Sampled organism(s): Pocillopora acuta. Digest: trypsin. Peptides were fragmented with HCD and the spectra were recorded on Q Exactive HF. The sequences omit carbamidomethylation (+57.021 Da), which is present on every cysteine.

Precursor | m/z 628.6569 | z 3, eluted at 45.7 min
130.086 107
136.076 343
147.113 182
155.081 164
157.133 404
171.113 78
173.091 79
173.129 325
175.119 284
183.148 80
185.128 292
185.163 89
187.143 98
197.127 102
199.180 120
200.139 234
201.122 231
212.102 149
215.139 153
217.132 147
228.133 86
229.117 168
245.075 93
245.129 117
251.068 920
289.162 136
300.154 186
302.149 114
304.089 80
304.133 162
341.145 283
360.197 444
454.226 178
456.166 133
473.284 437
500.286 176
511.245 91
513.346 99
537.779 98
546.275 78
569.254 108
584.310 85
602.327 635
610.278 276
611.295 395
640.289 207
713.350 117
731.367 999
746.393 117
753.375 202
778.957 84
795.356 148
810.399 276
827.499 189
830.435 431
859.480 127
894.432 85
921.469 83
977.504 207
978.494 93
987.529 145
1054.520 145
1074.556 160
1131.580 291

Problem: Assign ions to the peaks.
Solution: 175.119 (y_1 +R) | 289.162 (y_2 +N) | 360.197 (y_3 +A) | 473.284 (y_4 +L) | 602.327 (y_5 +E) | 731.367 (y_6 +E) | 830.435 (y_7 +V) | 977.504 (y_8 +F) | 1074.556 (y_9 +P) | 537.779 (y_9 2+) | 1131.580 (y_10 +G) | 185.128 (b_2 +AL) | 300.154 (b_3 +D) | 511.245 (b_5 +PN) | 640.289 (b_6 +E) | 753.375 (b_7 +I) | 810.399 (b_8 +G) | 1054.520 (b_10 +PF) | 584.310 (y_5-H2O) | 713.350 (y_6-H2O) | 157.133 (a_2) | 155.081 (int GP) | 171.113 (int IG) | 201.122 (int LD-CO) | 212.102 (int PN) | 217.132 (int PF-CO) | 229.117 (int LD) | 245.129 (int PF) | 302.149 (int GPF) | 341.145 (int PNE) | 454.226 (int PNEI)

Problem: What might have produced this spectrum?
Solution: ALDPNEIGPFVEELANR [confident]

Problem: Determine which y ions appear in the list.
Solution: y1, y2, y3, y4, y5, y6, y7, y8, y9 and y10.

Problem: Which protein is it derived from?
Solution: Enoyl-CoA hydratase (pdam_00019695, A0A3M6UXN0, Pocillopora damicornis), residues 187 to 203.

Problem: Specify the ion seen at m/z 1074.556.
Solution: Assignment for m/z 1074.556: y_9, i.e. the last 9 residues (PFVEELANR), charge 1+.